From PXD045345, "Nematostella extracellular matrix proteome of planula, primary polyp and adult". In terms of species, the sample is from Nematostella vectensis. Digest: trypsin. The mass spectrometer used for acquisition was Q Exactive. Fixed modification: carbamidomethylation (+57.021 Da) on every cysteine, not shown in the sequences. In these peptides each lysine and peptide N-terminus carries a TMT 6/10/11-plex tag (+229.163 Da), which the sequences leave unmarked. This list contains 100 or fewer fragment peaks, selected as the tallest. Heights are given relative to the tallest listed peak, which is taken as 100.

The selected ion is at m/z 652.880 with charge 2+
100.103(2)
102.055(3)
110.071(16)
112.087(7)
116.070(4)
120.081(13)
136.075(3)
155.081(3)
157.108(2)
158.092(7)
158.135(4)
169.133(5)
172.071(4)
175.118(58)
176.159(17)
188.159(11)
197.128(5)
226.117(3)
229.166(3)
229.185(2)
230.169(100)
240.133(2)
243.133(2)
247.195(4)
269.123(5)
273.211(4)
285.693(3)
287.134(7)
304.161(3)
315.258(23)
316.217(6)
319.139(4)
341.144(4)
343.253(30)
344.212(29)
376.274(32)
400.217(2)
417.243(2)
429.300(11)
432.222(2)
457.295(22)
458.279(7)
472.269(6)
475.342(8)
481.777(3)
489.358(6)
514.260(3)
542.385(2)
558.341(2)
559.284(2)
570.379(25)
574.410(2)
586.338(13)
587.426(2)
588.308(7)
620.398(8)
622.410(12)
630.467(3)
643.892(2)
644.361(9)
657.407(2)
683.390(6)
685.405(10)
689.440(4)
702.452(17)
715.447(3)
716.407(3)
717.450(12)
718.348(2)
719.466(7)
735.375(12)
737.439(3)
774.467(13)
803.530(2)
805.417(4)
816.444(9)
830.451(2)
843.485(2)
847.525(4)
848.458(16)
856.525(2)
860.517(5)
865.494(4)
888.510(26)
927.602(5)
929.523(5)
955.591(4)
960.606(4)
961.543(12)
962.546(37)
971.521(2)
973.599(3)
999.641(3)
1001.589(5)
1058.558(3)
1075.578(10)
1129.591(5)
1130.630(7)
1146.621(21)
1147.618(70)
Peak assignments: 175.118: y1, 304.161: y2, 417.243: y3, 588.308: y5, 735.375: y6, 848.458: y7, 961.543: y8, 344.212: b1, 457.295: b2, 570.379: b3, 717.450: b4, 774.467: b5, 888.510: b6, 1001.589: b7, 1130.630: b8, 157.108: y1-H2O, 158.092: y1-NH3, 287.134: y2-NH3, 400.217: y3-NH3, 514.260: y4-NH3, 718.348: y6-NH3, 830.451: y7-H2O, 472.269: y8-H2O²⁺, 316.217: a1, 429.300: a2, 542.385: a3, 860.517: a6, 973.599: a7, 644.361: precursor-NH3²⁺, 319.139: int(FGN), 432.222: int(LFGN), 102.055: imm(E), 112.087: imm(R-NH3), 120.081: imm(F), 230.169: cleaved tag
Plausible peptides:
  NILFGNIER - almost certain, 99%
Mods: only the fixed ones; Calculated mass: 1303.7451 Da; Matched intensity: 46%; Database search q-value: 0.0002; Observed mass: 1303.745 Da